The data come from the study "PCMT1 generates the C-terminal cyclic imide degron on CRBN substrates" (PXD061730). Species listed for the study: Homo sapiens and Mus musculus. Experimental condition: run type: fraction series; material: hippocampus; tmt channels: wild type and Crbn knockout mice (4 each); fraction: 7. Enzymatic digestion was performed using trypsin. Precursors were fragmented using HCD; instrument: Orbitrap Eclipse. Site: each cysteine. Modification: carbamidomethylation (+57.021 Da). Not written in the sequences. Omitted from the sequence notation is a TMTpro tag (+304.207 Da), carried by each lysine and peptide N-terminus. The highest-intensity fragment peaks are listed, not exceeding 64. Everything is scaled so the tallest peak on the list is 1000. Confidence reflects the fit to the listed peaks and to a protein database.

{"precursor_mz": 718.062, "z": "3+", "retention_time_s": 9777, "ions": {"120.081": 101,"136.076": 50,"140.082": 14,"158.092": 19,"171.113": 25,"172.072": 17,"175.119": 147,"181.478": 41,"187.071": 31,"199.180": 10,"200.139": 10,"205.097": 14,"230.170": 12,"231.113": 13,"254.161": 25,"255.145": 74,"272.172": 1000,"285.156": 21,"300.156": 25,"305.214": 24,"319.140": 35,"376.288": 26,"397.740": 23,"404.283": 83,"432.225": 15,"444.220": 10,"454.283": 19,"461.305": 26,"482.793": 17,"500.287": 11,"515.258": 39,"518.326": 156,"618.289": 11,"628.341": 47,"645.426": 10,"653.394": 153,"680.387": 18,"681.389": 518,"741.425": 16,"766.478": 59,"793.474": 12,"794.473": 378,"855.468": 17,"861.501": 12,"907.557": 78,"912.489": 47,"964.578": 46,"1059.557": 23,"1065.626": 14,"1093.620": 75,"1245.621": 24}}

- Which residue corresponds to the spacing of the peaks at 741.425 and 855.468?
  They sit 114.043 apart, and that matches asparagine (N) (residue mass 114.043).

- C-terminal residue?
  R, that is, arginine.

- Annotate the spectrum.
  120.081: Imm-F; 136.076: Imm-Y; 158.092: y1-NH3+; 171.113: int LG; 172.072: int GN; 175.119: y1+; 187.071: int GE; 205.097: int FG; 254.161: y2-H2O+; 255.145: y2-NH3+; 272.172: y2+; 285.156: int GNL; 300.156: int LGE; 305.214: intact tag; 319.140: int FGN; 376.288: a1+; 404.283: b1+; 432.225: int FGNL; 444.220: y4+; 461.305: b2+; 515.258: y5+; 518.326: b3+; 628.341: y6+; 653.394: a4+; 681.389: b4+; 741.425: y7+; 766.478: a5+; 794.473: b5+; 855.468: y8+; 907.557: b6+; 912.489: y9+; 964.578: b7+; 1059.557: y10+; 1065.626: a8+; 1093.620: b8+; 1245.621: y12+

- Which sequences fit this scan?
  VGGYILGEFGNLIAGDPR (0.99)

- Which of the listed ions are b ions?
  b1, b2, b3, b4, b5, b6, b7 and b8.

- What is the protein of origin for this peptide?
  AP-2 complex subunit alpha-1 (AP2A1, O95782, Homo sapiens), residues 499 to 516; it is shared, with other genes numbering 3.

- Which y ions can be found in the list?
  y1, y2, y4, y5, y6, y7, y8, y9, y10 and y12.

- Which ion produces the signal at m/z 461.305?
  The peak at m/z 461.305 belongs to b2+, i.e. the first 2 residues (VG), charge 1+.